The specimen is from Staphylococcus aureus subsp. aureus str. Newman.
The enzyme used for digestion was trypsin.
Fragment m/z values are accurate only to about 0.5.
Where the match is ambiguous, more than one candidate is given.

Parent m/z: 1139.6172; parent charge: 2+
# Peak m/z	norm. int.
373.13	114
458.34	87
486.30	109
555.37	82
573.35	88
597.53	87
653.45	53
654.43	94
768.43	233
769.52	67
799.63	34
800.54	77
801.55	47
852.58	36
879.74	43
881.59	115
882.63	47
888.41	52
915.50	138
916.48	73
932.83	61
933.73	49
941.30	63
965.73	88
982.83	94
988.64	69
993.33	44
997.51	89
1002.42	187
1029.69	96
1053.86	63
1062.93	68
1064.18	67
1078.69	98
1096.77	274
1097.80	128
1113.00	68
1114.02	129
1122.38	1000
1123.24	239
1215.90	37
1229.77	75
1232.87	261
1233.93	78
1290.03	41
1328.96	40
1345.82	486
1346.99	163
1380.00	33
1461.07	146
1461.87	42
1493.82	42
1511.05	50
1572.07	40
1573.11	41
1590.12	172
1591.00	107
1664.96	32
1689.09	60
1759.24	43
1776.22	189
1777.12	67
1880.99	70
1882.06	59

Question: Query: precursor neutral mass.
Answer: Neutral mass: 2277.220 Da; formula: (m/z − 1.00728) × 2.

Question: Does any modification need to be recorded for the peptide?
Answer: Yes. To report: a heavy SILAC label on K10 and a heavy SILAC label on K20.

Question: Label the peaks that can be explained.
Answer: 597.53 -> y5, 768.43 -> y7 +GN, 881.59 -> y8 +L, 982.83 -> y9 +T, 1096.77 -> y10 +N, 1232.87 -> y11 +K[Label:13C(6)15N(2)], 1345.82 -> y12 +I, 1461.07 -> y13 +D, 1590.12 -> y14 +E, 1689.09 -> y15 +V, 1776.22 -> y16 +S, 1002.42 -> y18²⁺ +NI, 1511.05 -> b13, 965.73 -> y9-NH3, 1078.69 -> y10-H2O, 1215.90 -> y11-NH3, 1328.96 -> y12-NH3, 1572.07 -> y14-H2O, 879.74 -> y16-H2O²⁺, 993.33 -> y18-H2O²⁺, 373.13 -> b3-NH3, 486.30 -> b4-NH3, 573.35 -> b5-NH3, 800.54 -> b7-H2O, 915.50 -> b8-H2O, 1029.69 -> b9-NH3, 1380.00 -> b12-H2O, 1493.82 -> b13-NH3, 1664.96 -> b15-NH3, 1880.99 -> b17-NH3, 769.52 -> y7 13C, 882.63 -> y8 13C, 1097.80 -> y10 13C, 1233.93 -> y11 13C, 1346.99 -> y12 13C, 1591.00 -> y14 13C, 1777.12 -> y16 13C, 1882.06 -> b17-NH3 13C

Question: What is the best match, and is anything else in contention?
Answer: {"QFNISVEDIK[Label:13C(6)15N(2)]NTLGNTDIIK[Label:13C(6)15N(2)]": "99%"}

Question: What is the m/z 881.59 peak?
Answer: The signal at m/z 881.59 is annotated y8: the last 8 residues (LGNTDIIK), charge 1+.